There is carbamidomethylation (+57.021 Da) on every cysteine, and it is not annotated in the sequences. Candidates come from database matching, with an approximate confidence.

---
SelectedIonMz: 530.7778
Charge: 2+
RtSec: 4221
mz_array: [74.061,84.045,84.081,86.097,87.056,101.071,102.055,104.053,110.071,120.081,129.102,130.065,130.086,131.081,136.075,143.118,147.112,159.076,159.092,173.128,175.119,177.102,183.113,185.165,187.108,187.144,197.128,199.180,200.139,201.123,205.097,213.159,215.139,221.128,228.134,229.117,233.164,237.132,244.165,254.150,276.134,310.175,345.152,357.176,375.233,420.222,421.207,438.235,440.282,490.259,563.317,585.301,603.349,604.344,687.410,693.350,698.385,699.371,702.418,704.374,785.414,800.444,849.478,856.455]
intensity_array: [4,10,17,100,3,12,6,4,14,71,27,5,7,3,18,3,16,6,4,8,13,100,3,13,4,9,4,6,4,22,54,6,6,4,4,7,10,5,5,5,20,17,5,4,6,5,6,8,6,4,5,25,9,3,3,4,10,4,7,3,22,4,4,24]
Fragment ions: 147.11 [y1] | 310.18 [y2] | 438.24 [y3] | 585.30 [y4] | 698.39 [y5] | 785.41 [y6] | 856.46 [y7] | 205.10 [b2] | 276.13 [b3] | 129.10 [y1-H2O] | 130.09 [y1-NH3] | 421.21 [y3-NH3] | 420.22 [y7-NH3++] | 345.15 [b4-H2O] | 177.10 [a2] | 131.08 [internal AS-CO] | 159.08 [internal AS] | 173.13 [internal SI-CO] | 183.11 [internal SI-H2O] | 201.12 [internal SI] | 84.05 [Imm-Q-NH3] | 84.08 [Imm-K-NH3] | 86.10 [Imm-L/I] | 101.07 [Imm-Q] | 120.08 [Imm-F] | 136.08 [Imm-Y]
Proposed peptides:
1. GFASIFQYK, 0.99
Mods: none; Calculated monoisotopic mass: 1059.5389 Da; Cleavages seen: 7 of 8; Protein's organism: Nasonia vitripennis; Precursor neutral mass: 1059.541 Da

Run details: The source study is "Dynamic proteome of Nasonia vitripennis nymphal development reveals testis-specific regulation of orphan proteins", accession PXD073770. Biological source: Nasonia vitripennis. The protein sample was treated with trypsin for digestion. Mass spectrometer: Q Exactive HF.